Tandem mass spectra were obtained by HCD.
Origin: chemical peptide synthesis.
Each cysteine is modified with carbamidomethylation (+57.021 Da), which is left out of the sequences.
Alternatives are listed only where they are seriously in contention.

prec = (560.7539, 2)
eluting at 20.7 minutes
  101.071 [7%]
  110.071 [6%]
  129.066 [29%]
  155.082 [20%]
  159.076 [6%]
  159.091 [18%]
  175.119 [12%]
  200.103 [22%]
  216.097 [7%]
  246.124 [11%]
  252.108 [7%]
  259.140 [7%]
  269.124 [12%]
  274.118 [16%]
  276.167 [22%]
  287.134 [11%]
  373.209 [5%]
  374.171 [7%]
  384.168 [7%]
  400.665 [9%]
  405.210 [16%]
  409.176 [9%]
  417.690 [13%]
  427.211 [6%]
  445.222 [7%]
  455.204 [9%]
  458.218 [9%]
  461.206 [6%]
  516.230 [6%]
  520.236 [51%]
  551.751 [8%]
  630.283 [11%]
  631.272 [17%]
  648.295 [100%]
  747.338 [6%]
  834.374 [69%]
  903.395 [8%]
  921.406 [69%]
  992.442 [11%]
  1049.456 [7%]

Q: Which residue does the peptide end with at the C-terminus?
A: R = arginine.

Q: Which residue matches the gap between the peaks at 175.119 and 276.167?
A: Delta = 101.048; match: threonine (T) (residue mass 101.048).

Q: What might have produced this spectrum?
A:
#1 AGASWQDETR (prob. 99%)

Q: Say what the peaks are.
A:
101.07 → a2
129.07 → b2
159.08 → internal AS
159.09 → imm. W
175.12 → y1
200.10 → b3
216.10 → internal GAS
246.12 → internal SW-28
259.14 → y2-17
269.12 → b4-18
274.12 → internal SW
276.17 → y2
287.13 → b4
405.21 → y3
409.18 → y6-17^2+
417.69 → y6^2+
455.20 → b5-18
461.21 → y7^2+
516.23 → y9-18^2+
520.24 → y4
551.75 → prec-18^2+
630.28 → y5-18
631.27 → y5-17
648.30 → y5
834.37 → y6
903.40 → y7-18
921.41 → y7
992.44 → y8
1049.46 → y9

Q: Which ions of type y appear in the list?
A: y1, y2, y3, y4, y5, y6, y7, y8 and y9.